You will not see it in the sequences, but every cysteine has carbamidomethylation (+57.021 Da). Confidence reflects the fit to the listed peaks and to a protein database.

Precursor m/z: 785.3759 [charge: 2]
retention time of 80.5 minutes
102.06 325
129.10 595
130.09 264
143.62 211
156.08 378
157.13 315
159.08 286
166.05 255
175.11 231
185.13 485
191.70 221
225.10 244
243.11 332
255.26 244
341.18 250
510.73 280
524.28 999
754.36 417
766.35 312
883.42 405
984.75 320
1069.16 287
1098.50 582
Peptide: LAESASQETEPALSH (firm)
Modifications: none; Monoisotopic mass: 1568.7318 Da; Bond coverage: 7 of 14; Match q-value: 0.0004; Source protein: glutamate--tRNA ligase (LOC112278405, A0A2K1L7N5); Residues: 620-634; Protein's organism: Physcomitrium patens; Measured neutral mass: 1568.737 Da; Residues the ladder does not order: L1-A2, E3-A5, S6-Q7, T9-E10, P11-L13
Marked peaks:
y5 524.28
y10 1098.50
b2 185.13
y7 754.36
y8 883.42
y1 156.08
y2 243.11
imm. E 102.06
a2 157.13
internal SA 159.08
y2-18 225.10

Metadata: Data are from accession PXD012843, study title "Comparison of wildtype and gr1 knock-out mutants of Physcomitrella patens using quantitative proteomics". Source species: Physcomitrium patens. Recorded for this sample: material: protonema; treatment: low light; mixed genotypes: wild type background (plastid roGFP2 sensor line) and gr1 knockout. Enzyme: trypsin. The instrument was Q Exactive, and the fragmentation method was HCD.